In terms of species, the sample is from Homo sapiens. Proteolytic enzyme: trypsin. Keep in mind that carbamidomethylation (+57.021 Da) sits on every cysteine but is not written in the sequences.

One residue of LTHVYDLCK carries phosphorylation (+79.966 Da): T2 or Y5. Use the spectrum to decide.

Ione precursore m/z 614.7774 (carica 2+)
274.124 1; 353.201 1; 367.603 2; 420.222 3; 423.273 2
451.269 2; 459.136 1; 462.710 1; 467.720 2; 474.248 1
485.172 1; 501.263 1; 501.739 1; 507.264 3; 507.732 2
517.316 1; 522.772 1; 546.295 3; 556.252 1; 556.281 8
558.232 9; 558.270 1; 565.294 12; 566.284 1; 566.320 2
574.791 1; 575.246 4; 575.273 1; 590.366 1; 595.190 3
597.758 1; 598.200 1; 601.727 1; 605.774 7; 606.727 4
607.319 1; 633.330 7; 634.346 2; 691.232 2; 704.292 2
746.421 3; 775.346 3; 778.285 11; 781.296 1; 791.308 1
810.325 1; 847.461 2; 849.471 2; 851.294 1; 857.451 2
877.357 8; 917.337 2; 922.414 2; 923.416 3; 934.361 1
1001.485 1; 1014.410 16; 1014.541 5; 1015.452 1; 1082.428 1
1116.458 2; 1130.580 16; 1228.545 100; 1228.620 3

The modification lies on Y5, hence LTHVY[Phospho]DLCK. A fit to y5 at 778.285, y6 at 877.357 and y7 at 1014.410 is obtained with Y5 and not with T2.

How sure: 0.99
Peak identities: y3 420.222; y5 778.285; y6 877.357; y7 1014.410; y8^2+ 558.232; b4 451.269; b7 922.414; b8 1082.428; b6-18 791.308; a4 423.273; p-18^2+ 605.774; p 1228.545; int HVY[Phospho]D 595.190